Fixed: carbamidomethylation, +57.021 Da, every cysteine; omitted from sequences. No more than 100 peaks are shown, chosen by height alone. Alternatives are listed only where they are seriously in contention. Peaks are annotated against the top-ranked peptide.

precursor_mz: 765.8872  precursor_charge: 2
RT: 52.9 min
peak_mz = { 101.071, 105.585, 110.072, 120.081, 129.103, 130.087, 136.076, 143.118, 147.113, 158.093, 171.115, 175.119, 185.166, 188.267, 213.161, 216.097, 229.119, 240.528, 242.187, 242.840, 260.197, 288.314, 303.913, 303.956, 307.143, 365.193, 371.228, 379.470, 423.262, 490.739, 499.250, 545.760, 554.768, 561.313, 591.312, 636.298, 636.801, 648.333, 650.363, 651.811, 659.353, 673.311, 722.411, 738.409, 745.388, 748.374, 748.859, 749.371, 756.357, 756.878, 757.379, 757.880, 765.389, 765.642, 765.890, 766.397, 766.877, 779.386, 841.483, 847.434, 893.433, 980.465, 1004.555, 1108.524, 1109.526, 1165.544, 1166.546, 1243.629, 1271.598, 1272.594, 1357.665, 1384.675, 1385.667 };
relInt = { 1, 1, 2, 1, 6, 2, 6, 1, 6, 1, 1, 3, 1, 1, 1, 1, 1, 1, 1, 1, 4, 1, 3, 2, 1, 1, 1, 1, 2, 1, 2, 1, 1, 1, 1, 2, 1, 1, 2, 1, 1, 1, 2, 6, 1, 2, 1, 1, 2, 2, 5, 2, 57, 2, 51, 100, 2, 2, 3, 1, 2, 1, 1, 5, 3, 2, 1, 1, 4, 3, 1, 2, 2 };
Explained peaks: y1 +K 147.113; y2 +L 260.197; y3 +Y 423.262; b4 561.313; b6 +SM 779.386; b7 +N 893.433; b8 +S 980.465; b8(2+) 490.739; b9 +Q 1108.524; b9(2+) 554.768; b10 +Y 1271.598; b10(2+) 636.298; b11 +L 1384.675; y1-18 129.103; y1-17 130.087; y2-18 242.187; y11-17 1357.665; b9-18(2+) 545.760; precursor-18(2+) 756.878; precursor-17(2+) 757.379; precursor(2+) 765.890; int(QS) 216.097; immonium Q 101.071; immonium Y 136.076; b10(2+) M+1 636.801; precursor-17(2+) M+1 757.880; b9 M+1 1109.526; b10 M+1 1272.594; b11 M+1 1385.667
First choice: RLYQSMNSQYLK - 0.90
Formula: C67H107N19O20S
Calculated monoisotopic mass: 1529.7660 Da
Intensity explained: 36%
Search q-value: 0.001
Protein: Lysosomal protective protein (Ctsa, P16675)
Order not shown by the fragments: R1-Q4, S5-M6

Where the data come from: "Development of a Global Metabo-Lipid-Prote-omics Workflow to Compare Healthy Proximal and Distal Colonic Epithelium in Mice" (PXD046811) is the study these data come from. Species of origin: Mus musculus. Sample details: genotype: wild type; health: healthy. The enzyme used for digestion was trypsin. Tandem mass spectra were obtained on Q Exactive HF-X by means of HCD fragmentation.